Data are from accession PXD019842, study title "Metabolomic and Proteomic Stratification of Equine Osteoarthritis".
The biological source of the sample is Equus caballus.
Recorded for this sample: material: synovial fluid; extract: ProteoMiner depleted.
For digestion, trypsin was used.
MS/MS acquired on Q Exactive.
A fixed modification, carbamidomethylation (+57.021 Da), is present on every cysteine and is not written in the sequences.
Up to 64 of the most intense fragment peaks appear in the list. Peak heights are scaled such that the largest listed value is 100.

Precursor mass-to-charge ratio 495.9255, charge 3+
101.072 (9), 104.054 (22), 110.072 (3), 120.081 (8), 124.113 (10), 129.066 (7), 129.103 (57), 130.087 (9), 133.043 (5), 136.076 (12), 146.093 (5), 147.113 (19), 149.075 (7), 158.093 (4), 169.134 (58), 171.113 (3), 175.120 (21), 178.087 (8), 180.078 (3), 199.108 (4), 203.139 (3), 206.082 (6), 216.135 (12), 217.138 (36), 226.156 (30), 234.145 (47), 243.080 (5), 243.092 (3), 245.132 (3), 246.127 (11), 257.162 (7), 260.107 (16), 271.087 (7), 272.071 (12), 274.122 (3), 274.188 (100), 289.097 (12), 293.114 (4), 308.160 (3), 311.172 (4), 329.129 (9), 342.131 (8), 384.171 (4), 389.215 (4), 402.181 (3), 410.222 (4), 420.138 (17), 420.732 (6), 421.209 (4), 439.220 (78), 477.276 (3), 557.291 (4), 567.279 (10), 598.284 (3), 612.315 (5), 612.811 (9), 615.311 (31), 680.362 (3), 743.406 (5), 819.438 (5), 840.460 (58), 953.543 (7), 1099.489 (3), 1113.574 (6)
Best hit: IMQCLPKPEDVR
How sure: 0.99
PTMs: only the fixed ones
Monoisotopic mass: 1484.7480 Da
Mass error: +4.5 ppm
Bonds covered: 9 of 11
Protein match: Complement component 4 binding protein alpha (C4BPA, A0A3Q2HVB6)
Location: 672-683
Organism: Equus caballus
Precursor neutral mass: 1484.755 Da
Residues the ladder does not order: I1-M2, P8-E9
What each peak is: 175.120: y1 +R; 274.188: y2 +V; 389.215: y3 +D; 615.311: y5 +PE; 308.160: y5^2; 743.406: y6 +K; 840.460: y7 +P; 420.732: y7^2; 953.543: y8 +L; 477.276: y8^2; 1113.574: y9 +C; 557.291: y9^2; 245.132: b2 +IM; 158.093: y1-NH3; 257.162: y2-NH3; 598.284: y5-NH3; 612.315: y10-H2O^2; 612.811: y10-NH3^2; 217.138: a2; 342.131: internal PED; 402.181: internal QCL; 420.138: internal MQC; 567.279: internal PKPED; 101.072: imm(Q); 104.054: imm(M); 133.043: imm(C(cam))